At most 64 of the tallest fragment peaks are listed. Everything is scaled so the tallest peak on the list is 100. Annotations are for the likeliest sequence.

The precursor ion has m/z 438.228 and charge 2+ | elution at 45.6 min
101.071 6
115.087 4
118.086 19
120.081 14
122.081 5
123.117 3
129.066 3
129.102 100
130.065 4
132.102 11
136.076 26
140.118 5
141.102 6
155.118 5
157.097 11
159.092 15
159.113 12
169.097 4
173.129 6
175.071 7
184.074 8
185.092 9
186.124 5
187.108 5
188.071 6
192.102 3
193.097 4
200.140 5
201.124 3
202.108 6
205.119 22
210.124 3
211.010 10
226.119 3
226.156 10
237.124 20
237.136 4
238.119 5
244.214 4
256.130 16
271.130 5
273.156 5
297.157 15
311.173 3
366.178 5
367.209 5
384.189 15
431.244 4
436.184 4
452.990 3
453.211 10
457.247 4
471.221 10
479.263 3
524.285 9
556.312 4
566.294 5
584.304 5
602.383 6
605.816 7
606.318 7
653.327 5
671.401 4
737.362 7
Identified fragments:
118.09 y1 +V
205.12 y2 +S
185.09 b2 +SP
256.13 b3 +A
384.19 b4 +Q
471.22 b5 +S
584.30 b6 +I
187.11 y2-H2O
238.12 b3-H2O
366.18 b4-H2O
453.21 b5-H2O
566.29 b6-H2O
653.33 b7-H2O
157.10 a2
556.31 a6
297.16 internal-PAQ
101.07 immonium Q
Top hit: SPAQSISSV, probability 99%
PTMs: none
Molecular formula: C36H62N10O15
Calculated monoisotopic mass: 874.4396 Da
Explained intensity: 29%
Bond coverage: 7 of 8
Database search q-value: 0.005
Protein: Ubiquitin-conjugating enzyme E2 Z (UBE2Z, Q9H832)
Species: Homo sapiens

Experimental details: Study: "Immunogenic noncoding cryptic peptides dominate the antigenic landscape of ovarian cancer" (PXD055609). Derived from Homo sapiens. Conditions of this sample: clinical group: metastatic ovarian cancer; extract: HLA class I immunopeptidome. Which protease was used? None; the peptides were measured undigested. Instrument used: Orbitrap Eclipse. Fragmentation used: HCD.